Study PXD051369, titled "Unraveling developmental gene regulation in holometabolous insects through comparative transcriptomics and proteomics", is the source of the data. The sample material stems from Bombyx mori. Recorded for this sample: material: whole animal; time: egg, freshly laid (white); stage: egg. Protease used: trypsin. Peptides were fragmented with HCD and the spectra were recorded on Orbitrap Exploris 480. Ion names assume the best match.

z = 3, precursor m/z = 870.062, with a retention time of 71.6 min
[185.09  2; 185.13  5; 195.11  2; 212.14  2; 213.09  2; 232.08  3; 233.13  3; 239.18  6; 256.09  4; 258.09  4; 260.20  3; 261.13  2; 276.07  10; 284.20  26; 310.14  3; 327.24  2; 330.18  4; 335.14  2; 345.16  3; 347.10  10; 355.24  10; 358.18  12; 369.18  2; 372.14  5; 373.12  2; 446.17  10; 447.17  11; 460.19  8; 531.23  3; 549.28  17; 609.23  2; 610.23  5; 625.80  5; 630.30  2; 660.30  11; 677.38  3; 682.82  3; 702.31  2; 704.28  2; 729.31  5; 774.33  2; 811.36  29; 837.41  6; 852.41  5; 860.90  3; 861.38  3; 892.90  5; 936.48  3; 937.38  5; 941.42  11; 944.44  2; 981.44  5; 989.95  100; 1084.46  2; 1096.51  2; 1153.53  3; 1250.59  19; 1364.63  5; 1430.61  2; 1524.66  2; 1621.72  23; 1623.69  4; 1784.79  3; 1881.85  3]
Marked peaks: y16++ (989.95); y13++ (811.36); b3 (284.20); y13 (1621.72); y10 (1250.59); y4 (549.28); int(PPY) (358.18); y15++ (941.42); b4 (355.24); int(C[Carbamidomethyl]D) (276.07); int(AC[Carbamidomethyl]D) (347.10); int(IAC[Carbamidomethyl]D) (460.19); y6 (837.41); int(PC[Carbamidomethyl]N) (372.14); y10++ (625.80); y14++ (892.90); y16-NH3++ (981.44); int(IA) (185.13); int(PPYPC[Carbamidomethyl]N) (729.31); y11 (1364.63); int(PC[Carbamidomethyl]) (258.09); int(IAC[Carbamidomethyl]) (345.16); y5 (677.38); int(PY-CO) (233.13); y15 (1881.85); int(AC[Carbamidomethyl]) (232.08); y7 (936.48); y11++ (682.82); y14 (1784.79); int(DPP) (310.14); y9 (1153.53); int(PGC[Carbamidomethyl]VC[Carbamidomethyl]K) (702.31); a4 (327.24); b6 (630.30); int(PY) (261.13); int(DP-CO) (185.09); y12 (1524.66); int(C[Carbamidomethyl]DP) (373.12); y8 (1096.51); int(PP) (195.11); int(DP) (213.09)
Assignment: AVIAC[Carbamidomethyl]DPPYPC[Carbamidomethyl]NPGC[Carbamidomethyl]VC[Carbamidomethyl]KPNYR
Assignment confidence: secure
Theoretical neutral mass: 2607.1491 Da
Share of listed intensity explained: 80%
Bond coverage: 15 of 21
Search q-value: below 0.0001
Precursor neutral mass: 2607.164 Da